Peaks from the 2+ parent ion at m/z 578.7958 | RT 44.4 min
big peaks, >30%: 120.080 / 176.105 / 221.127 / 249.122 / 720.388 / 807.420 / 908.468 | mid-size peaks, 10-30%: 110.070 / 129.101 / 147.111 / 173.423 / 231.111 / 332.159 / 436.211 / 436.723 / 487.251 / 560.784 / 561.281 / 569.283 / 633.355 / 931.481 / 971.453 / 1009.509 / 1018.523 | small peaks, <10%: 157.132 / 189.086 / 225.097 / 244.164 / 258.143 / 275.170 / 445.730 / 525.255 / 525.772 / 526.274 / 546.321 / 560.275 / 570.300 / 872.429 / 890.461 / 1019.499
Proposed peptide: FTTSSSGTLQK (99%)
Theoretical neutral mass: 1155.5772 Da; Backbone bonds with an ion: 8 of 10; Precursor neutral mass: 1155.577 Da; Order taken from the database: G7-L9
Annotated peaks: y1 = 147.111, y2 = 275.170, y5 = 546.321, y6 = 633.355, y7 = 720.388, y8 = 807.420, y9 = 908.468, y10 = 1009.509, b2 = 249.122, y1-H2O = 129.101, y2-NH3 = 258.143, y9-H2O = 890.461, y9-H2O++ = 445.730, b2-H2O = 231.111, b3-H2O = 332.159, a2 = 221.127, int. TS = 189.086, immonium F = 120.080

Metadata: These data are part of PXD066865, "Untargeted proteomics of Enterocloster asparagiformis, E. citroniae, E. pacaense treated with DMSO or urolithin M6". Proteins were cut into peptides with trypsin. Spectra were acquired on Orbitrap Fusion.